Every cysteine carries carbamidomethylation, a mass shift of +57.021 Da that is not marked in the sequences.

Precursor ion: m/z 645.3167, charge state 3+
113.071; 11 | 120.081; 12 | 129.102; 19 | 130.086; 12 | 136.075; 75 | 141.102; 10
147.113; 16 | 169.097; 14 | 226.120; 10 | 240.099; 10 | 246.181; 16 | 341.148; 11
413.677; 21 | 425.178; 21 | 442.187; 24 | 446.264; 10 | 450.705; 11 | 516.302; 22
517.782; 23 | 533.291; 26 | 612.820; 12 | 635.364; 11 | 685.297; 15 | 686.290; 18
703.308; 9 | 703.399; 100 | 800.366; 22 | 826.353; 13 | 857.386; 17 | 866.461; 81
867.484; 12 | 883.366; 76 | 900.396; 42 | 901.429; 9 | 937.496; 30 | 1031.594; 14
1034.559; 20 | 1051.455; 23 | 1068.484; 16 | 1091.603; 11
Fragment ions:
  147.11 y1
  246.18 y2
  446.26 y4
  533.29 y5
  703.40 y7
  866.46 y8
  937.50 y9
  1034.56 y10
  517.78 y10(2+)
  900.40 b8
  450.71 b8(2+)
  1068.48 b10
  129.10 y1-H2O
  130.09 y1-NH3
  826.35 b7-NH3
  413.68 b7-NH3(2+)
  883.37 b8-NH3
  442.19 b8-NH3(2+)
  1051.46 b10-NH3
  141.10 PA-CO internal
  169.10 PA internal
  226.12 GPA internal
  120.08 immonium F
  136.08 immonium Y
Match: (carb)-SSAHFNRGPAYGLSAEVK
Conf.: 90%
Next best: n/a
Modifications: carbamylation on the N-terminus
Elemental formula: C84H128N26O27
Monoisotopic mass: 1932.9442 Da
Share of listed intensity explained: 76%
Cleavages seen: 8 of 17
Protein match: Calponin-1 (CNN1, P51911)
Residues: 2-19
Protein's organism: Homo sapiens
Measured neutral mass: 1932.928 Da
Residues whose order the peaks leave open: S1-G8, G12-L13, A15-E16

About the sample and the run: The sample was sourced from Homo sapiens. Peptides were produced with trypsin as the protease. MS2 fragmentation method: HCD.